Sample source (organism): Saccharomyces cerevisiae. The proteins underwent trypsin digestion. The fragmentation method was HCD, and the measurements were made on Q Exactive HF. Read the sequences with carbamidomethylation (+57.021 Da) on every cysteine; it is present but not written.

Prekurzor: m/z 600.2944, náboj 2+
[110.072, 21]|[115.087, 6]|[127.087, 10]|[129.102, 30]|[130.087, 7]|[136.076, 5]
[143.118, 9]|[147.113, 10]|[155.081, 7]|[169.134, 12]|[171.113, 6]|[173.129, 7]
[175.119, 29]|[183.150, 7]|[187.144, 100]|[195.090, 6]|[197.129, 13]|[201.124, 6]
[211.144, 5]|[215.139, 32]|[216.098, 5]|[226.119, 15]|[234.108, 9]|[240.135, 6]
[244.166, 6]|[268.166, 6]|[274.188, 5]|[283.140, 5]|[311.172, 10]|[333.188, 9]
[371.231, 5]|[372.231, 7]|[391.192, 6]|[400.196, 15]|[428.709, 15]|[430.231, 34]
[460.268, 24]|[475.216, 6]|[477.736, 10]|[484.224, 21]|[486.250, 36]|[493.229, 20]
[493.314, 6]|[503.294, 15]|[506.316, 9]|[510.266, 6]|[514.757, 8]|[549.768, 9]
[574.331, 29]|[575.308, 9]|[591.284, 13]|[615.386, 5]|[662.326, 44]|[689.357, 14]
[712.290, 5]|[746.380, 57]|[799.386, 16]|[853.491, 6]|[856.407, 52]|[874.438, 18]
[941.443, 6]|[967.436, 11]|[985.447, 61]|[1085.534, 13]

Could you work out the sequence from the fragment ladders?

A precursor at m/z 600.2944 with charge 2+ means a neutral mass of 1198.574 Da.

Reading the y ions from the C-terminus, with water plus a proton (19.018) as the start:
y1 175.119: +156.101 = R
y2 274.188: +99.069 = V
y3 460.268: +186.080 = W
y5 662.326: +202.058 = a gap that fits A + M, or D + S (order open)
y6 799.386: +137.060 = H
y7 856.407: +57.021 = G
y8 985.447: +129.040 = E
The gap from the last y ion to the whole peptide (MH+) is 214.13, which corresponds to a gap that fits L/I + T (order open)

Reading, N- to C-terminus: <214.13>EGH<202.058>WVR (unresolved stretches are given as masses).

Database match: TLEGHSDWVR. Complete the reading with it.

The gap of 214.13 is TL, calculated 214.132.
The gap of 202.058 is SD, calculated 202.059.
Peptide mass: 1198.573 Da (calculated).

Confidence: 99%
Peak labels:
mz,ion
110.072,imm(H)
175.119,y1
187.144,a2
195.090,int. GH
197.129,b2-H2O
215.139,b2
274.188,y2
391.192,y6-H2O^2
400.196,y6^2
428.709,y7^2
460.268,y3
484.224,y8-H2O^2
493.229,y8^2
549.768,y9^2
591.284,parent-H2O^2
662.326,y5
799.386,y6
856.407,y7
967.436,y8-H2O
985.447,y8